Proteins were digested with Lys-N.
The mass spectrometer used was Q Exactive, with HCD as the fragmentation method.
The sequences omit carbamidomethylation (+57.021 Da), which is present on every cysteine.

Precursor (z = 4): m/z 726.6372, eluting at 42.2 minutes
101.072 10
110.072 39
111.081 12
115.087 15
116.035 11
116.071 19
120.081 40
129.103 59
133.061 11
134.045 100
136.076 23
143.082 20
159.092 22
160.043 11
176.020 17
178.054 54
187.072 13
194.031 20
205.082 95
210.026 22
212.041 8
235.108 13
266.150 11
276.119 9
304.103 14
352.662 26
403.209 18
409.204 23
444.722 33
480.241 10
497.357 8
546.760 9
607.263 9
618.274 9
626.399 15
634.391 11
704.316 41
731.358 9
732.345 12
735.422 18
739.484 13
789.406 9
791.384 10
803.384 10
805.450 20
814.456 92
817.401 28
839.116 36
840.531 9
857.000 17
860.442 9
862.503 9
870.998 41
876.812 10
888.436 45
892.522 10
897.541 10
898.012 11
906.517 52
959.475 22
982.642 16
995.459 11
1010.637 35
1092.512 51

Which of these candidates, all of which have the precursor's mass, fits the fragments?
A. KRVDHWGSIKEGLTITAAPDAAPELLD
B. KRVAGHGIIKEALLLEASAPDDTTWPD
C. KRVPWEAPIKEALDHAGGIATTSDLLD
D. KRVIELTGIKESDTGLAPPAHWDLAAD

Candidate D: KRVIELTGIKESDTGLAPPAHWDLAAD. Matched b and y ions stand at 1 for A, 1 for B, 2 for C and 18 for D.

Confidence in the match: 0.99
Ion assignments: 134.045 y1, 205.082 y2, 814.456 b15^2+, 906.517 b17^2+, 1092.512 y10, 704.316 internal PPAHWD, 870.998 b16^2+, 110.072 imm H, 839.116 b23^3+, 1010.637 b9, 159.092 imm W, 143.082 internal AA, 805.450 b15-H2O^2+, 403.209 internal PPAH, 735.422 b13^2+, 982.642 a9, 626.399 b5, 115.087 internal AA-CO, 739.484 b6, 187.072 y2-H2O, 634.391 b11^2+, 116.035 y1-H2O, 995.459 y9, 266.150 internal APP, 876.812 b24^3+, 607.263 internal PAHWD, 546.760 y10^2+, 276.119 y3, 840.531 b7, 497.357 b4